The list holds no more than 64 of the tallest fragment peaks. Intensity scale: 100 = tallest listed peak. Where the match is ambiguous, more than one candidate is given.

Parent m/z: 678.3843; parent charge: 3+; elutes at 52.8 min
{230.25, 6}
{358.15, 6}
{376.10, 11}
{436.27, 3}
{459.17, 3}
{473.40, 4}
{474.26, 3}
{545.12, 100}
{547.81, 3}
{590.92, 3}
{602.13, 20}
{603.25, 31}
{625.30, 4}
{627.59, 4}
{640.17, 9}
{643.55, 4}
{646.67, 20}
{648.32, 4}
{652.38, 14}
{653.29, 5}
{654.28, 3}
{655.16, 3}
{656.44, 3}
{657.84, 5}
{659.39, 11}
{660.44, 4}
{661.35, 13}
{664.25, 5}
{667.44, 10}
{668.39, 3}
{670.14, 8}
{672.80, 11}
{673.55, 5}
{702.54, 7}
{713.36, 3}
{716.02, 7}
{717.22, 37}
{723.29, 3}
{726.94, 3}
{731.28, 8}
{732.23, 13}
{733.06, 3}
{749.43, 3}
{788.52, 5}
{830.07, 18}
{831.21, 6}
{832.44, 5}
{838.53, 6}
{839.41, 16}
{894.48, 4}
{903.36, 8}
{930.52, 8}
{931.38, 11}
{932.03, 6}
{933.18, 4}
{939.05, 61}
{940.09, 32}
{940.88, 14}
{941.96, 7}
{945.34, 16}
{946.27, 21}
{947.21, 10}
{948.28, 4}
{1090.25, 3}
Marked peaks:
m/z 376.10: y1
m/z 602.13: y3
m/z 545.12: y5²⁺
m/z 838.53: y10²⁺
m/z 459.17: b2
m/z 945.34: b6
ID: [+229.1629]-QTIEEDK[+229.1629]EPEK[+229.1629]
Match confidence: 98%
Modified residues: a TMT 6/10/11-plex tag on the N-terminus, a TMT 6/10/11-plex tag on K7 and a TMT 6/10/11-plex tag on K11 | Chemical formula: C80[13C]12H152N17[15N]3O30 | Calculated monoisotopic mass: 2032.1297 Da | Precursor error: +0.7 ppm | Backbone bonds with an ion: 5 of 10 | Neutral mass: 2032.131 Da | Order not shown by the fragments: I3-D6, K7-E8, P9-E10

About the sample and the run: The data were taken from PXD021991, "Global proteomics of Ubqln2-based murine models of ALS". The study's record names Homo sapiens and Mus musculus. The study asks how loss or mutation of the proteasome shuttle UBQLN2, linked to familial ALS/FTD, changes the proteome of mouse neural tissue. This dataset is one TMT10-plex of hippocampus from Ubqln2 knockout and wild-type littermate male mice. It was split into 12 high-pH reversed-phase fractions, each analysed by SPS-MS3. Recorded for this sample: material: hippocampus; tmt channels: Ubqln2 knockout and wild type littermates mixed; method: TMT10-plex SPS-MS3, Orbitrap Fusion; fraction: 6. Digestion was done with trypsin. Dissociation method: CID. Fragments were measured at unit resolution, so match them within 0.5 m/z.